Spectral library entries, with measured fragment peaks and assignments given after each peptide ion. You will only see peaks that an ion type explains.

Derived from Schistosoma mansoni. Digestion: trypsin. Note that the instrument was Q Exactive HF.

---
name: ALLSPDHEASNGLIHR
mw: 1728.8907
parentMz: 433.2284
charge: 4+
ions:
  996.520: 2592  # y9
  867.478: 2248  # y8
  796.442: 899  # y7
  709.409: 734  # y6
  595.365: 2024  # y5
  425.261: 4414  # y3
  390.208: 554  # y7-NH3(2+)
  312.179: 2465  # y2
  295.152: 624  # y2-NH3
  213.134: 336  # y3(2+)
  185.128: 2428  # b2
  175.119: 8073  # y1
  112.087: 343  # imm R-NH3
  110.071: 10000  # imm H
Posterior probability: 0.99

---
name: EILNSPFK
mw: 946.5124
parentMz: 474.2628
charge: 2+
ions:
  705.390: 5449  # y6
  688.364: 746  # y6-NH3
  687.382: 155  # y6-H2O
  592.307: 3960  # y5
  575.281: 2246  # y5-NH3
  574.296: 724  # y5-H2O
  478.265: 3269  # y4
  460.254: 569  # y4-H2O
  391.233: 3948  # y3
  373.222: 110  # y3-H2O
  338.208: 151  # b3-H2O
  332.160: 199  # internal SPF
  315.166: 335  # internal LNS
  314.150: 101  # internal SPF-H2O
  299.135: 106  # internal NSP
  294.180: 699  # y2
  276.169: 149  # y2-H2O
  245.128: 656  # internal PF
  243.134: 333  # b2
  228.134: 534  # internal LN
  225.123: 414  # b2-H2O
  217.133: 612  # internal PF-CO
  215.139: 3613  # a2
  202.082: 105  # internal NS
  200.139: 102  # internal LN-CO
  185.092: 307  # internal SP
  157.097: 230  # internal SP-CO
  147.112: 1154  # y1
  130.086: 449  # y1-NH3
  129.102: 773  # y1-H2O
  120.081: 806  # imm F
  102.055: 495  # a1
  86.097: 10000  # imm L/I
  84.081: 551  # imm K-NH3
  84.045: 675  # imm E-H2O
  70.066: 706  # imm P
Posterior probability: 0.99

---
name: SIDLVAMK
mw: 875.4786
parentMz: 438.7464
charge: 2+
ions:
  676.371: 2328  # y6
  561.341: 435  # y5
  448.259: 974  # y4
  399.224: 1359  # internal DLVA
  349.189: 1497  # y3
  328.186: 1755  # internal DLV
  316.150: 505  # b3
  284.197: 163  # internal LVA
  278.153: 972  # y2
  229.118: 1528  # internal ID
  213.159: 129  # internal LV
  201.123: 1361  # b2
  185.164: 117  # internal LV-CO
  183.113: 108  # b2-H2O
  173.128: 9243  # a2
  147.112: 1647  # y1
  130.086: 848  # y1-NH3
  129.102: 2362  # y1-H2O
  104.053: 208  # imm M
  88.039: 240  # imm D
  86.097: 10000  # imm L/I
  84.081: 1912  # imm K-NH3
  72.081: 2063  # imm V
Posterior probability: 0.99

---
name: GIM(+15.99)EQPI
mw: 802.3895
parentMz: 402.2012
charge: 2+
ions:
  447.190: 376  # b4
  429.181: 412  # b4-H2O
  405.143: 2192  # internal M(+15.99)EQ
  387.132: 212  # internal M(+15.99)EQ-H2O
  318.148: 879  # b3
  277.084: 1102  # internal M(+15.99)E
  229.154: 3223  # y2
  171.112: 865  # b2
  143.117: 3242  # a2
  102.055: 285  # imm E
  101.071: 379  # imm Q
  86.097: 9971  # imm L/I
  84.045: 1539  # imm E-H2O
  70.066: 10000  # imm P
Posterior probability: 0.85

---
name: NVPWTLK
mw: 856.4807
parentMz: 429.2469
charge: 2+
ions:
  644.375: 6519  # y5
  626.367: 518  # y5-H2O
  547.322: 2021  # y4
  529.312: 197  # y4-H2O
  498.271: 381  # internal PWTL
  385.186: 2830  # internal PWT
  383.208: 188  # internal VPW
  367.175: 975  # internal PWT-H2O
  361.243: 2394  # y3
  343.233: 398  # y3-H2O
  322.692: 425  # y5(2+)
  284.138: 1659  # internal PW
  260.196: 726  # y2
  256.144: 504  # internal PW-CO
  242.186: 109  # y2-H2O
  215.139: 170  # internal TL
  214.118: 981  # b2
  197.128: 116  # internal VP
  187.144: 205  # internal TL-CO
  186.123: 10000  # a2
  159.092: 115  # imm W
  147.113: 1268  # y1
  130.086: 576  # y1-NH3
  129.102: 1372  # y1-H2O
  87.055: 147  # a1
  86.097: 3101  # imm L/I
  84.081: 644  # imm K-NH3
  72.081: 4399  # imm V
  70.066: 2214  # imm P
Posterior probability: 0.99

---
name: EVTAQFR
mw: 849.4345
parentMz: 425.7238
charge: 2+
ions:
  622.329: 10000  # y5
  605.305: 231  # y5-NH3
  521.281: 5884  # y4
  504.256: 710  # y4-NH3
  450.245: 5156  # y3
  433.217: 1431  # y3-NH3
  432.234: 304  # y3-H2O
  322.186: 1964  # y2
  312.155: 1035  # b3-H2O
  305.160: 553  # y2-NH3
  301.150: 281  # internal TAQ
  229.118: 423  # b2
  211.107: 733  # b2-H2O
  201.123: 4438  # a2
  200.103: 263  # internal AQ
  175.119: 1736  # y1
  173.092: 840  # internal TA
  158.092: 563  # y1-NH3
  145.097: 1586  # internal TA-CO
  120.081: 1505  # imm F
  112.087: 221  # imm R-NH3
  101.071: 693  # imm Q
  84.045: 919  # imm E-H2O
  74.061: 2874  # imm T
  72.081: 3308  # imm V
Posterior probability: 0.95